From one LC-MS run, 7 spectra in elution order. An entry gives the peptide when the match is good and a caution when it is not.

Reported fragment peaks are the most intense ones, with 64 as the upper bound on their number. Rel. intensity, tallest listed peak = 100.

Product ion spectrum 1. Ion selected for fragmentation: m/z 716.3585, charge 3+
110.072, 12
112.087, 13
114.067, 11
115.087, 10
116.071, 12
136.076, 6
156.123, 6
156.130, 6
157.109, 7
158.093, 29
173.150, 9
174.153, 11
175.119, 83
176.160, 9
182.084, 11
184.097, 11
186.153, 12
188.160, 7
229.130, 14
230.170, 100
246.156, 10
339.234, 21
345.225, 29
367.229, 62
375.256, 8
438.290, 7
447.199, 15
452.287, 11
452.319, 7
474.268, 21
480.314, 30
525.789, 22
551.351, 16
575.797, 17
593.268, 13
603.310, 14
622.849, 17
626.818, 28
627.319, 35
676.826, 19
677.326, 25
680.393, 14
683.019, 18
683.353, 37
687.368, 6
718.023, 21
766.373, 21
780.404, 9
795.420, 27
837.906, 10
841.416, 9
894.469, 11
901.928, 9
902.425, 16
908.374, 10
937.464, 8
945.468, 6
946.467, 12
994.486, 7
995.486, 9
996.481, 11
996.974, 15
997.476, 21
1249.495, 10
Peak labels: y1 (175.12) | y2 (246.16) | y3 (345.23) | y4 (474.27) | y5 (603.31) | y6 (766.37) | y7 (994.49) | y8 2+ (575.80) | y10 2+ (676.83) | b1 (367.23) | b2 (480.31) | b3 (551.35) | b4 (680.39) | b5 (795.42) | b7 (997.48) | b12 2+ (901.93) | y1-H2O (157.11) | y1-NH3 (158.09) | y2-NH3 (229.13) | a1 (339.23) | a2 (452.32) | int RK(+100.02)YE (677.33) | immonium H (110.07) | immonium R-NH3 (112.09) | immonium Y (136.08) | tag ion (230.17) | b12 2+ iso1 (902.43)
Ranking: {"(+229.16)-HIAEDSDRK(+100.02)YEEVAR": 0.90}

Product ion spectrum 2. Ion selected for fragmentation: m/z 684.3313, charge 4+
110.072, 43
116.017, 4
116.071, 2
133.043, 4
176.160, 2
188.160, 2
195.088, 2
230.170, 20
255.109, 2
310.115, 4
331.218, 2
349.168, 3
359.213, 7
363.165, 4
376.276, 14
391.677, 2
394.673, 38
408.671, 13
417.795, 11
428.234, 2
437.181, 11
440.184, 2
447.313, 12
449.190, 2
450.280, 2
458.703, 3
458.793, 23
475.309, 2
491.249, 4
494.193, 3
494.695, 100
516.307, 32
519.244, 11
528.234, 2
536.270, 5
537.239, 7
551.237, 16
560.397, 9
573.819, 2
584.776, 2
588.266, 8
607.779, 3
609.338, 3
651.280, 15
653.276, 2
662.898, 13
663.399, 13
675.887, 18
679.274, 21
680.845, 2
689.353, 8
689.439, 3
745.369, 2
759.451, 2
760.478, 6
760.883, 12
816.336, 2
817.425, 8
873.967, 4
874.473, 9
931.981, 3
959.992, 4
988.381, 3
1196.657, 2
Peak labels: none made
Ranking: no peptide assigned

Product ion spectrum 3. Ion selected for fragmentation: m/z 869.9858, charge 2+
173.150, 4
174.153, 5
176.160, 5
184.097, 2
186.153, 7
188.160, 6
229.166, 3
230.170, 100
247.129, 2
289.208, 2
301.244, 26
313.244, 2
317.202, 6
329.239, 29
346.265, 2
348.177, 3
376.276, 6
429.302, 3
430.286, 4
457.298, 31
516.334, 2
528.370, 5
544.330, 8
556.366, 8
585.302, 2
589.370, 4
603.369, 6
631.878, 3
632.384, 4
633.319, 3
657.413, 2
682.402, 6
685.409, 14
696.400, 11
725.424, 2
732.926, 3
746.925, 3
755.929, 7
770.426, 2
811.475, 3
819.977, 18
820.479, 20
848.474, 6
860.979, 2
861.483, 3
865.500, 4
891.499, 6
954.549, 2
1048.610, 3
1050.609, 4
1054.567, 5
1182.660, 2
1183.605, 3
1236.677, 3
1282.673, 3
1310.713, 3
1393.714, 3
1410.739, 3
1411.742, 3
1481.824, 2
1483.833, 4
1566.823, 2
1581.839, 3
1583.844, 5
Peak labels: y1 (376.28) | y5 (891.50) | y6 (1054.57) | y7 (1183.61) | y8 (1282.67) | y9 (1410.74) | b1 (329.24) | b2 (457.30) | b3 (556.37) | b4 (685.41) | b5 (848.47) | y9-NH3 (1393.71) | a1 (301.24) | a2 (429.30) | a3 (528.37) | a4 (657.41) | a5 (820.48) | precursor-H2O 2+ (860.98) | tag ion (230.17) | precursor-H2O 2+ iso1 (861.48) | y9 iso1 (1411.74)
Ranking: {"(+229.16)-VQVEYK(+100.02)GETK(+229.16)": 0.85}

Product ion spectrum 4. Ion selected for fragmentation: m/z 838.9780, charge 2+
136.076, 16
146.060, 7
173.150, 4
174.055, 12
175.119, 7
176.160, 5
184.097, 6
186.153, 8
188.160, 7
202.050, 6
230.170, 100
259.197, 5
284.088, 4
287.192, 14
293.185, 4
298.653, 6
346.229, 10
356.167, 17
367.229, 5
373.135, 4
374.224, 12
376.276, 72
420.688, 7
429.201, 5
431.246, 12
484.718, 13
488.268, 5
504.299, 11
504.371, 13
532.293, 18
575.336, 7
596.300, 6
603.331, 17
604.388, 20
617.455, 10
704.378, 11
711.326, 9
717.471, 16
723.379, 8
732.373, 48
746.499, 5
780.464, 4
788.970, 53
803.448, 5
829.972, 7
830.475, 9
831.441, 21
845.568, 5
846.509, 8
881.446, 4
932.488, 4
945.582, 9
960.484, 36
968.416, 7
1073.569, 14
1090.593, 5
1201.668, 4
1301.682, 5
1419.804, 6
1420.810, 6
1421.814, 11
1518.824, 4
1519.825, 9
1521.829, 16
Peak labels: y1 (376.28) | y2 (604.39) | y3 (717.47) | y4 (846.51) | y5 (945.58) | b1 (287.19) | b2 (374.22) | b3 (431.25) | b4 (532.29) | b5 (603.33) | b6 (732.37) | b7 (831.44) | b8 (960.48) | b9 (1073.57) | b10 (1301.68) | a1 (259.20) | a2 (346.23) | a4 (504.30) | a5 (575.34) | a6 (704.38) | a7 (803.45) | a8 (932.49) | precursor-H2O 2+ (829.97) | int AEVE (429.20) | tag ion (230.17) | precursor-H2O 2+ iso1 (830.48)
Ranking: {"(+229.16)-GSGTAEVELK(+100.02)K(+229.16)": 0.90}

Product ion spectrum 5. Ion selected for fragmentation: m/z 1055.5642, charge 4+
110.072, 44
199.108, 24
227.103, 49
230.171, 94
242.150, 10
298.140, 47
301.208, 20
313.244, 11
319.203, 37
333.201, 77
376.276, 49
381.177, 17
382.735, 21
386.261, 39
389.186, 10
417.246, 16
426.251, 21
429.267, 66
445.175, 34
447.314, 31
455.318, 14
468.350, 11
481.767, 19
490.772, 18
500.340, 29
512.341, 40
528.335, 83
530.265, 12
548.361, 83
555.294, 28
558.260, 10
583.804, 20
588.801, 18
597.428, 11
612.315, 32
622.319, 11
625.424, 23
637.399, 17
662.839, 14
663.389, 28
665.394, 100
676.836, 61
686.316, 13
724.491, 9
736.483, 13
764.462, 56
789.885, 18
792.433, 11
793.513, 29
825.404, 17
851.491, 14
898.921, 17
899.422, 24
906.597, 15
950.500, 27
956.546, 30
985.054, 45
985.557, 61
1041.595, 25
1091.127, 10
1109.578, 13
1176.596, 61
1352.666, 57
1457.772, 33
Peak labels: y1 (376.28) | y2 (447.31) | y3 (548.36) | y4 (663.39) | y5 (792.43) | y7 (950.50) | y9 (1176.60) | y9 2+ (588.80) | y12 (1457.77) | y14 2+ (956.55) | y15 2+ (985.05) | y16 2+ (1041.60) | y17 2+ (1091.13) | b1 (301.21) | b2 (429.27) | b3 (528.34) | b4 (665.39) | b4 2+ (333.20) | b5 (764.46) | b5 2+ (382.74) | b6 (851.49) | b6 2+ (426.25) | b7 2+ (490.77) | b8 (1109.58) | b8 2+ (555.29) | b9 2+ (583.80) | b10 2+ (612.32) | b11 (1352.67) | b11 2+ (676.84) | b13 2+ (789.89) | b14 2+ (825.40) | b15 2+ (898.92) | b6-H2O 2+ (417.25) | b7-H2O 2+ (481.77) | a3 (500.34) | a4 (637.40) | int EP-CO (199.11) | int EP (227.10) | int LQ (242.15) | int PEA (298.14) | int M(+15.99)LQ (389.19) | int PEAM(+15.99) (445.18) | int PK(+229.16) (455.32) | int GPK(+229.16) (512.34) | int PEAM(+15.99)L (558.26) | int LGPK(+229.16) (625.42) | int PEAM(+15.99)LQ (686.32) | immonium H (110.07) | tag ion (230.17) | b15 2+ iso1 (899.42) | y15 2+ iso1 (985.56)
Ranking: {"(+229.16)-AQVHVSEEGGEPEAM(+15.99)LQVLGPK(+229.16)PALPEGTEDTAK(+229.16) as its M+1 isotope": 0.99}

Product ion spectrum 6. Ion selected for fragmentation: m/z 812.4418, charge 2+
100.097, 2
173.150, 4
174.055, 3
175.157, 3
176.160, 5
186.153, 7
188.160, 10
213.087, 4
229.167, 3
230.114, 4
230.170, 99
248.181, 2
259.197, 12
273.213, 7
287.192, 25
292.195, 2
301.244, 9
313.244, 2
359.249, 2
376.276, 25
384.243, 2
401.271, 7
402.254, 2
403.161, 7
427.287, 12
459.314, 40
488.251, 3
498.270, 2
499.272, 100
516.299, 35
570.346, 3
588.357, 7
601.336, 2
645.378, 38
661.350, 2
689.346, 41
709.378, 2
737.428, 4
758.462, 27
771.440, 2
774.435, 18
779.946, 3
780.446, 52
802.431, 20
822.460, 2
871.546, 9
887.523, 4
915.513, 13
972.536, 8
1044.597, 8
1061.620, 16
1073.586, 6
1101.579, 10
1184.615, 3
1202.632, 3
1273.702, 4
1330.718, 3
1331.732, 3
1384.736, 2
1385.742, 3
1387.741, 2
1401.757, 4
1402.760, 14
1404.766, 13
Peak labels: y1 (376.28) | y4 (709.38) | y5 (822.46) | b1 (287.19) | b2 (384.24) | b3 (499.27) | b4 (689.35) | b5 (802.43) | b6 (915.51) | b7 (972.54) | b8 (1101.58) | y1-NH3 (359.25) | y2-CH4SO (459.31) | y3-CH4SO (588.36) | y4-CH4SO (645.38) | y5-CH4SO (758.46) | y6-CH4SO (871.55) | y7-CH4SO (1061.62) | y9-CH4SO (1273.70) | b9-CH4SO (1184.62) | a1 (259.20) | a4 (661.35) | a5 (774.44) | a6 (887.52) | a8 (1073.59) | precursor-CH4SO 2+ (780.45) | int PDW(+3.99) (403.16) | tag ion (230.17)
Ranking: {"(+229.16)-GPDW(+3.99)ILGEM(+15.99)K(+229.16)": 0.90}

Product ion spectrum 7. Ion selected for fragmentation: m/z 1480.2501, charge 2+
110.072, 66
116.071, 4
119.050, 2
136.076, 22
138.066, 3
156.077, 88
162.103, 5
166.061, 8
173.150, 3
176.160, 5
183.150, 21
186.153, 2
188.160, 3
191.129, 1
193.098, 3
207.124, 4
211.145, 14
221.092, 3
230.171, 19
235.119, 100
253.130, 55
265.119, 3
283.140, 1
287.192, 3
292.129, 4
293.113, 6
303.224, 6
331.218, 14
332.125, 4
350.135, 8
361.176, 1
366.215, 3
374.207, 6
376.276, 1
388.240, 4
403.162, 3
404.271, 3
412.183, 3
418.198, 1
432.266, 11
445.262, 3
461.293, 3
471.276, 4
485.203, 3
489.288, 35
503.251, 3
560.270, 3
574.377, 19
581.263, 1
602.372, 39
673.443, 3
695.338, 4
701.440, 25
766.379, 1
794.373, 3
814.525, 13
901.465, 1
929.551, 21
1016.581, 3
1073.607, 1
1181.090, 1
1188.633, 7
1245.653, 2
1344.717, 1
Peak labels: none made
Ranking: unassigned

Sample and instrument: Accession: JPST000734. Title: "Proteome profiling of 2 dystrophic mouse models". organism=Mus musculus. The sample: strain: C57BL/6 background; material: tibialis anterior muscle; health: mixed: healthy and Duchenne muscular dystrophy models; time: 16 weeks of age; multiplexed genotypes: wild type, mdx, mdx52 (3 mice each); fraction: IEF fraction 39. Enzyme: trypsin. The mass spectrometer used was Q Exactive, with HCD as the fragmentation method.